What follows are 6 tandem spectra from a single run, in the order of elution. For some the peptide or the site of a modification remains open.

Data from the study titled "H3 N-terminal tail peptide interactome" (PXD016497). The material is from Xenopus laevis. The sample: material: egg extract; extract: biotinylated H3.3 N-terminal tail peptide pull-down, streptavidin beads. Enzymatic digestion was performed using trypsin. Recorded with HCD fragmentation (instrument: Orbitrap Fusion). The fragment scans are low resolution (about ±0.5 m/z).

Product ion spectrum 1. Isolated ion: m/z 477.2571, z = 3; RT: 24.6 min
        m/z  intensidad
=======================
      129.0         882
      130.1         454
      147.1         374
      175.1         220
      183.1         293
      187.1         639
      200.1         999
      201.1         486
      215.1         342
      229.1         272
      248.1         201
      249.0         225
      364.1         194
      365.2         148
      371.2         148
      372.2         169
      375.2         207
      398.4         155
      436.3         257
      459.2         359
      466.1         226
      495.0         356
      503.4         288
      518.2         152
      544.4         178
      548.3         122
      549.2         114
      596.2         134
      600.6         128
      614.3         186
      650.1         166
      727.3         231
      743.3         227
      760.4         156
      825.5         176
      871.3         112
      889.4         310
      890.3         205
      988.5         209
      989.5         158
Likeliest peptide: no confident match

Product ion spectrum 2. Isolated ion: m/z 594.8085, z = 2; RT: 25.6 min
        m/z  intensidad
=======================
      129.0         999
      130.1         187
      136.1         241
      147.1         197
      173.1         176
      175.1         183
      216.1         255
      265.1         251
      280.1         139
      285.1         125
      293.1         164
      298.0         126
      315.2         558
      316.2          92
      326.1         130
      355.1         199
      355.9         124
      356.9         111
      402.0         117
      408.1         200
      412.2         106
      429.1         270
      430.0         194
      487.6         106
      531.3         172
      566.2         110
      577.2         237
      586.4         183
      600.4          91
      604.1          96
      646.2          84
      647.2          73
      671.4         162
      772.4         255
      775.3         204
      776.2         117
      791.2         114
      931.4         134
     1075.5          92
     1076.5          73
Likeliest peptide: LGSGVEGAEELK
Match confidence: 0.95
Ion assignments: 129.0 y1-18, 147.1 y1, 315.2 b4, 600.4 b7, 646.2 y6, 671.4 b8, 772.4 a9, 775.3 y7, 776.2 y7 iso1, 931.4 y9, 1075.5 y11, 1076.5 y11 iso1

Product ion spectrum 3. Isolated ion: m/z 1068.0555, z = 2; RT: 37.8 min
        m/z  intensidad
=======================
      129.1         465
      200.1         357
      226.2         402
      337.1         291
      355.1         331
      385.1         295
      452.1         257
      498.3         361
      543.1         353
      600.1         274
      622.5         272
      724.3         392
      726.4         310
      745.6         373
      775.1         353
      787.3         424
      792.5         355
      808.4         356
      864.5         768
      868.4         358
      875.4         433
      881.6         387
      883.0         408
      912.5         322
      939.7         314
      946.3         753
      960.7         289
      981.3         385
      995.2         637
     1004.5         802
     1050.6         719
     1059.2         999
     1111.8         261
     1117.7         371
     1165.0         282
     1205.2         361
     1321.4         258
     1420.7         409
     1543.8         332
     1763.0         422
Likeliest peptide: unknown

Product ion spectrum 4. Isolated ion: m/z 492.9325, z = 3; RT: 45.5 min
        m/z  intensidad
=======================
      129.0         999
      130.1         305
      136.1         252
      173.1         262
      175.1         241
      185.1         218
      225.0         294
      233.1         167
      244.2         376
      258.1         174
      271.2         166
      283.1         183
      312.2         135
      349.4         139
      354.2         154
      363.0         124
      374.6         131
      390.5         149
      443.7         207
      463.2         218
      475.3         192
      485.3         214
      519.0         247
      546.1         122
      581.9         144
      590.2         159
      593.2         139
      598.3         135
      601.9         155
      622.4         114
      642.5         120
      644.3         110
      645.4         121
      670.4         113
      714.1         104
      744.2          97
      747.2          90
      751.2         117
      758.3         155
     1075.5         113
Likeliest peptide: unassigned

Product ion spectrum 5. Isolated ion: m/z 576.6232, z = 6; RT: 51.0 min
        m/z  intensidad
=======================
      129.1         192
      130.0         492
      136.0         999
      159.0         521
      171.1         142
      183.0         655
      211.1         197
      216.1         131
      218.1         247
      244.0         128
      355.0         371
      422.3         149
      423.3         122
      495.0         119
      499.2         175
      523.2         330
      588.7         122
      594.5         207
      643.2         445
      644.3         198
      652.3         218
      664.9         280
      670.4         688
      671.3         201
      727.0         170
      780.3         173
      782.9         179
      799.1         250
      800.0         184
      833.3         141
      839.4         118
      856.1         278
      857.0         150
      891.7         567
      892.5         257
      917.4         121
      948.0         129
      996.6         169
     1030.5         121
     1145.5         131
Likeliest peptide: no confident match

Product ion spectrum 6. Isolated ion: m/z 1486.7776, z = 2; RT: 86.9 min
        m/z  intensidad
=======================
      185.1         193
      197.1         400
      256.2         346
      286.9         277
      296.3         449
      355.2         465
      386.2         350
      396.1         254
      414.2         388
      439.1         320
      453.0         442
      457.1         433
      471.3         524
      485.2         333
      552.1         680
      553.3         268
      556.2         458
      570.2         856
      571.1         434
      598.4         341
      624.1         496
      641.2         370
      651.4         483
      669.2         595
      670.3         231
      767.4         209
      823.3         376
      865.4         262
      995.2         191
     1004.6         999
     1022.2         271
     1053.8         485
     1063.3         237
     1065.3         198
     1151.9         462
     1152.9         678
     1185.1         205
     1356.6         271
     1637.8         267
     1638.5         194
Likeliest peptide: not identified